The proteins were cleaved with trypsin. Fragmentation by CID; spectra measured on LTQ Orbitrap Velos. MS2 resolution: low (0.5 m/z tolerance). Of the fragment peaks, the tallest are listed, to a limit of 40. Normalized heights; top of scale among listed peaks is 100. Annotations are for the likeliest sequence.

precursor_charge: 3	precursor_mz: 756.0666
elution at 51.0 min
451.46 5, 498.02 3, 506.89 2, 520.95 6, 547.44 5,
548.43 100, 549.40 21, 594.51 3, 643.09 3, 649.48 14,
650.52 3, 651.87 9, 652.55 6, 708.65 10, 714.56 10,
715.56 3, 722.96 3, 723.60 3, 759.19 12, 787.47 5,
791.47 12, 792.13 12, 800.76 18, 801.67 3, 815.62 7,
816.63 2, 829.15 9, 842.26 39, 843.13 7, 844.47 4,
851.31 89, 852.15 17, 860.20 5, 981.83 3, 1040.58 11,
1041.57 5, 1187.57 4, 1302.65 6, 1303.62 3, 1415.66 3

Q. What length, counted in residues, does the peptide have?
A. A total of 15 residues.

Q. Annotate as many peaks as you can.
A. {"y1": 451.46, "y2": 548.43, "y3": 649.48, "b4": 787.47, "b5": 844.47, "b7": 1040.58, "b7^2": 520.95, "b8": 1187.57, "b8^2": 594.51, "b9": 1302.65, "b9^2": 651.87, "b10": 1415.66, "b10^2": 708.65, "b11^2": 759.19, "b13^2": 860.20, "b9-H2O^2": 643.09, "b12-H2O^2": 800.76, "b13-H2O^2": 851.31, "y2 M+1": 549.40, "y3 M+1": 650.52, "b7 M+1": 1041.57, "b9 M+1": 1303.62}

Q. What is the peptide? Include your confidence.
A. [iTRAQ8plex]-GM[Oxidation]YDGPVFDLTTTPK[iTRAQ8plex] [high, 99%]

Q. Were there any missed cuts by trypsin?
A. Missed cleavages: none.

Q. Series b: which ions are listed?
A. b4, b5, b7, b8, b9, b10, b11 and b13.

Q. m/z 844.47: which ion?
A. The peak at m/z 844.47 comes from b5, that is, the first 5 residues (GMYDG), charge 1+.